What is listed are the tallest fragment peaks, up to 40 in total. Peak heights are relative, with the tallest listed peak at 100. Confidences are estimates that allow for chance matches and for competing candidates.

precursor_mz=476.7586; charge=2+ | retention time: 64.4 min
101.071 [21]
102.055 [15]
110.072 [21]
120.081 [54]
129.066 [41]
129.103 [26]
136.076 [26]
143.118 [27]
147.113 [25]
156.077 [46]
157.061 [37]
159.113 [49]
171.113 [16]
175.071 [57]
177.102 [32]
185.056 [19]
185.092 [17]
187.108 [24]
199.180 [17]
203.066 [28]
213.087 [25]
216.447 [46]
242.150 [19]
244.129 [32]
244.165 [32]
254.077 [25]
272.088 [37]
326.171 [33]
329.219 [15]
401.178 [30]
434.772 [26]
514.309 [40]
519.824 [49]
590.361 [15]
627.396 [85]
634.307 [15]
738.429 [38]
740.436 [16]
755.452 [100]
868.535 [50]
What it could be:
1. DPLLLSGTH	toss-up
Measured neutral mass: 951.503 Da
Ion assignments: 110.072 H immonium; 156.077 y1; 185.092 a2; 213.087 b2; 326.171 b3; 401.178 y4; 740.436 y7

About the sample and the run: This one is from Mus musculus. The sample: strain: C57BL/10J; extract: SDS lysate, MED FASP LysC and trypsin digest. Proteins were proteolysed with trypsin. The measurements used Q Exactive HF as the mass spectrometer and HCD for fragmentation.